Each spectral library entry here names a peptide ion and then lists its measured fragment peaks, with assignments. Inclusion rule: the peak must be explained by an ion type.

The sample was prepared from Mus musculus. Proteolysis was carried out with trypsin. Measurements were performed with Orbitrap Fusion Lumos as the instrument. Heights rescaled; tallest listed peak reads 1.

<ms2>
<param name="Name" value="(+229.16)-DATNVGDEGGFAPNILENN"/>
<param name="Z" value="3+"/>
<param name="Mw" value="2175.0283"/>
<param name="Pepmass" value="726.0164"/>
<mz>102.055 120.081 133.061 173.055 184.108 187.071 212.103 226.082 230.077 230.170 243.134 244.092 245.076 247.103 262.118 283.140 284.087 302.098 325.187 345.197 359.119 396.223 416.234 438.271 499.271 517.281 567.313 603.329 613.313 631.324 702.397 730.392 787.413 796.384 813.408 902.440 1031.482 1088.503 1127.513 1145.524 1292.592 1363.628</mz>
<intensity>0.10 0.50 0.15 0.06 0.05 0.04 0.53 0.05 0.11 0.15 0.05 0.05 0.08 0.19 0.05 0.08 0.04 0.09 0.43 0.07 0.07 0.07 0.09 0.10 0.06 0.20 0.08 0.08 0.06 1.00 0.13 0.41 0.22 0.06 0.09 0.41 0.12 0.06 0.06 0.35 0.10 0.14</intensity>
<assignment>"E immonium" "F immonium" "y1" "int. GD" "int. PN-CO" "int. EG" "int. PN" "int. EN-H2O" "y2-NH3" "whole tag" "int. LE" "int. EN" "int. DE" "y2" "int. GGF" "int. APN" "int. GDE-H2O" "int. GDE" "int. PNI" "b1" "y3-NH3" "int. APNI" "b2" "int. PNIL" "b3-H2O" "b3" "int. PNILE" "a4" "b4-H2O" "b4" "a5" "b5" "b6" "y7-NH3" "y7" "b7" "b8" "b9" "b10-H2O" "b10" "b11" "b12"</assignment>
</ms2>
Probability correct: 99%

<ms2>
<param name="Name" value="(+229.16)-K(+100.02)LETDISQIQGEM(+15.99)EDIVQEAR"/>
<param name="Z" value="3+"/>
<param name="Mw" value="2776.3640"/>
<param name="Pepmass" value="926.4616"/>
<mz>101.071 102.055 158.092 175.118 201.123 216.097 217.081 230.170 242.149 243.133 246.155 277.085 350.707 375.198 392.111 392.225 401.231 449.738 458.280 458.744 459.207 486.229 503.256 543.369 558.802 571.364 602.324 672.411 700.407 701.815 715.408 801.454 830.435 898.469 916.480 959.477 1001.568 1029.564 1042.514 1098.585 1106.512 1116.596 1171.556 1216.660 1226.644 1228.577 1244.653 1292.575 1356.635 1357.742 1403.611 1420.635 1469.719</mz>
<intensity>0.05 0.05 0.03 0.11 0.06 0.12 0.06 0.06 0.04 0.04 0.17 0.05 0.07 0.09 0.03 0.04 0.03 0.06 0.35 0.03 0.03 0.03 0.18 0.03 0.04 0.30 0.20 0.03 0.28 0.03 0.22 0.11 0.12 0.06 1.00 0.12 0.03 0.18 0.13 0.11 0.05 0.13 0.06 0.05 0.06 0.37 0.22 0.11 0.15 0.05 0.05 0.07 0.06</intensity>
<assignment>"Q immonium" "E immonium" "y1-NH3" "y1" "int. IS" "int. SQ" "int. TD" "whole tag" "int. QI" "int. LE" "y2" "int. EM(+15.99)" "b3++" "y3" "int. M(+15.99)ED" "b4-H2O++" "b4++" "b5-H2O++" "b1" "b5++" "int. LETD" "y4-NH3" "y4" "a2" "b7++" "b2" "y5" "a3" "b3" "y12-H2O++" "y6" "b4" "y7" "b5-H2O" "b5" "y8" "a6" "b6" "y9-CH4SO" "b7-H2O" "y9" "b7" "y10-CH4SO" "a8" "b8-H2O" "y11-CH4SO" "b8" "y11" "y12-CH4SO" "b9" "y12-NH3" "y12" "y13-CH4SO"</assignment>
</ms2>
Probability correct: 90%

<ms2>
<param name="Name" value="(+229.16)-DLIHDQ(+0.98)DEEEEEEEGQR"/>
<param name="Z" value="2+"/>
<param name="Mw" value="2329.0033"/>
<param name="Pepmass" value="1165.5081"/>
<mz>110.071 175.118 230.170 345.197 360.198 430.286 458.280 489.240 543.370 571.364 618.284 730.303 747.323 823.449 876.368 1005.414 1067.522 1068.524 1157.005 1263.494 1264.500 1507.567 1759.656</mz>
<intensity>0.14 0.24 0.34 0.92 0.28 0.35 1.00 0.18 0.23 0.63 0.18 0.13 0.14 0.26 0.14 0.15 0.15 0.15 0.30 0.17 0.26 0.16 0.18</intensity>
<assignment>"H immonium" "y1" "whole tag" "b1" "y3" "a2" "b2" "y4" "a3" "b3" "y5" "y6-NH3" "y6" "b5" "y7" "y8" "b7" "b7 iso1" "parent-NH3++" "y10" "y10 iso1" "y12" "y14"</assignment>
</ms2>
Probability correct: 85%